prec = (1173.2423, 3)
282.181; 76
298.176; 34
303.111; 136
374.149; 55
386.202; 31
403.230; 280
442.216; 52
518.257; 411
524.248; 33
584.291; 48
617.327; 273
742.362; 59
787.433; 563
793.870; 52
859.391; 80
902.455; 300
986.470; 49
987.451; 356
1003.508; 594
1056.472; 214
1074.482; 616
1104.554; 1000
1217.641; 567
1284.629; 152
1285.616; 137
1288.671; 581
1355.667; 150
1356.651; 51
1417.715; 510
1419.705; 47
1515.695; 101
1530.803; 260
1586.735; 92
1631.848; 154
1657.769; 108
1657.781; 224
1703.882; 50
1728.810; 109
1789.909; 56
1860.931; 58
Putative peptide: LGEHSSTFGASPIAC(cam)AAASATLEALTTDGLVDNAAK (confidence 99%)
Calculated mass: 3516.7042 Da
Precursor error: +0.2 ppm
Intensity explained: 93%
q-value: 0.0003
From protein: Acetylornithine and succinylornithine aminotransferase (argD1, A0A060HL43)
Protein positions: 265-300
Protein's organism: Nitrososphaera viennensis
Marked peaks: [(403.230, "y4"), (518.257, "y5"), (617.327, "y6"), (787.433, "y8"), (902.455, "y9"), (1003.508, "y10"), (1104.554, "y11"), (1217.641, "y12"), (1288.671, "y13"), (1417.715, "y14"), (1530.803, "y15"), (1631.848, "y16"), (1789.909, "y18"), (524.248, "b5"), (859.391, "b8"), (987.451, "b10"), (1074.482, "b11"), (1284.629, "b13"), (1355.667, "b14"), (1515.695, "b15"), (1586.735, "b16"), (793.870, "b16++"), (1657.769, "b17"), (1728.810, "b18"), (386.202, "y4-NH3"), (986.470, "y10-NH3"), (1056.472, "b11-H2O"), (282.181, "internal-PIA"), (298.176, "internal-SPI"), (303.111, "internal-AC(cam)A"), (374.149, "internal-AC(cam)AA"), (442.216, "internal-PIAC(cam)"), (584.291, "internal-PIAC(cam)AA")]

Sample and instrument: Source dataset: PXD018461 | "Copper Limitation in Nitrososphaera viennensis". The specimen is from Nitrososphaera viennensis EN76. Sample details: strain: EN76; material: cells; treatment: copper limitation (TETA chelator); time: 13 days; extract: TRIzol protein extract. Protein cleavage by trypsin. What were the spectra measured on? Q Exactive Plus. Fragment m/z values are singly charged equivalents where a charge could be assigned, and as recorded otherwise.